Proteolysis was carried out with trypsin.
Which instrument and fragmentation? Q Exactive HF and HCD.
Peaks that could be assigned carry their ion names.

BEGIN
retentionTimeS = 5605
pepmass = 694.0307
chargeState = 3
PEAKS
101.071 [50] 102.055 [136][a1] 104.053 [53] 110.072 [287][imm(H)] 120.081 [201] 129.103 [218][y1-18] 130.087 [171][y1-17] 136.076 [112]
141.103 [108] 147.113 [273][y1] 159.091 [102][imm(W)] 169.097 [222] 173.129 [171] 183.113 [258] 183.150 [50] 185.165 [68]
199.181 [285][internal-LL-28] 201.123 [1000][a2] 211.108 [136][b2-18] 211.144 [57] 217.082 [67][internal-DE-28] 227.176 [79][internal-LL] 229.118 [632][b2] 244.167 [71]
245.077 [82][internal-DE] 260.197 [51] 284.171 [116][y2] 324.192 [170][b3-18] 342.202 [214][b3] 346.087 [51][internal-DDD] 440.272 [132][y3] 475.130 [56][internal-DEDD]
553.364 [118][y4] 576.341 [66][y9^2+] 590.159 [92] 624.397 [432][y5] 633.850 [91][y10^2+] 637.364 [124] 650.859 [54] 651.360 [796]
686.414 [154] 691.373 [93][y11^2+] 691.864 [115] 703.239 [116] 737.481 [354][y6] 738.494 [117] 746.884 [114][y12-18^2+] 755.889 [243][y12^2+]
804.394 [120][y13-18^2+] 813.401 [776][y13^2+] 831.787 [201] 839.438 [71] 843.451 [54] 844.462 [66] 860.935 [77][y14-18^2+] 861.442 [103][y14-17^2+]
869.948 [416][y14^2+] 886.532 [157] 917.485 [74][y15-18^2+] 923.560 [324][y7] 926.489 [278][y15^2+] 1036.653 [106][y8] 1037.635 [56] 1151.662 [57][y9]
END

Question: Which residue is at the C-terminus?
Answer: Lysine, symbol K.

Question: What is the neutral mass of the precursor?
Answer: First m/z − 1.00728, then × 3: 2079.070 Da.

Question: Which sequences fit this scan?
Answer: {"EVLLDEDDDLWIALRHK": "99%"}